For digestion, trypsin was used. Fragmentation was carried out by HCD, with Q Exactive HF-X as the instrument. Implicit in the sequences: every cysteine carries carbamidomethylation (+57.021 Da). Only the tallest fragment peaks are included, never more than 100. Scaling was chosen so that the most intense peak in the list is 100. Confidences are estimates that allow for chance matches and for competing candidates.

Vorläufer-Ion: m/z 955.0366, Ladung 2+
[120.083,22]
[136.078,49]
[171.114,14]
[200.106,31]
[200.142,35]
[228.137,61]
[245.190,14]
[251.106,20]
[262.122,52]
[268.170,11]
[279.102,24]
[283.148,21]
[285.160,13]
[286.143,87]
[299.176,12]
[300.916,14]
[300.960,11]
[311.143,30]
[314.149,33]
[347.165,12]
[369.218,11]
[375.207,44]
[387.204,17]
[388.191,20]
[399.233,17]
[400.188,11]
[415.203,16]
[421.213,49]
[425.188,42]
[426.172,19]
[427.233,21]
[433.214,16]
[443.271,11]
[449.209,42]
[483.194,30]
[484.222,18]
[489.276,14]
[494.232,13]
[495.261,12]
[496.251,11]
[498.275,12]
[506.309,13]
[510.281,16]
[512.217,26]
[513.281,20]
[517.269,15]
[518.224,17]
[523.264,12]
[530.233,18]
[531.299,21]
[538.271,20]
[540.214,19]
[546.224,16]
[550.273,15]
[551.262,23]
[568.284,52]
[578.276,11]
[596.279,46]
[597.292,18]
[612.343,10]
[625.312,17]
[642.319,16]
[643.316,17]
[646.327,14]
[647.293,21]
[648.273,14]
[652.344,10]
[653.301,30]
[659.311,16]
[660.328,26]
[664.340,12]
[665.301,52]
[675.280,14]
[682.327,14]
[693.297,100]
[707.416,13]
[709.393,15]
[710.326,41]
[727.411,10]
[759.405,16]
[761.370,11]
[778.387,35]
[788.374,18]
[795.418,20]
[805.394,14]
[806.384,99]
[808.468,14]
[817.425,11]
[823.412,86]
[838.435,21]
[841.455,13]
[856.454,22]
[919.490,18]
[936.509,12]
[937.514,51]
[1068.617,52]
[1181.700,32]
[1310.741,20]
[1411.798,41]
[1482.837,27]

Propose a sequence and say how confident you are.
AQNLATELLPVIDNLER
Match probability: 99%

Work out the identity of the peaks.
b2 200.106
b3 314.149
y3-H2O 399.233
b4 427.233
b5 498.275
y4-H2O 513.281
y4 531.299
y5 646.327
y6 759.405
b8 841.455
b9-H2O 936.509
b9-NH3 937.514
y9 1068.617
y10 1181.700
y11 1310.741
y12 1411.798
y13 1482.837

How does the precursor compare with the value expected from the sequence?
The error is +14.1 ppm, given a calculated m/z of 955.0231.

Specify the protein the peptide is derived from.
Protein GrpE (grpE, A0AAW9JZN9, Carnobacterium maltaromaticum), residues 77 to 93.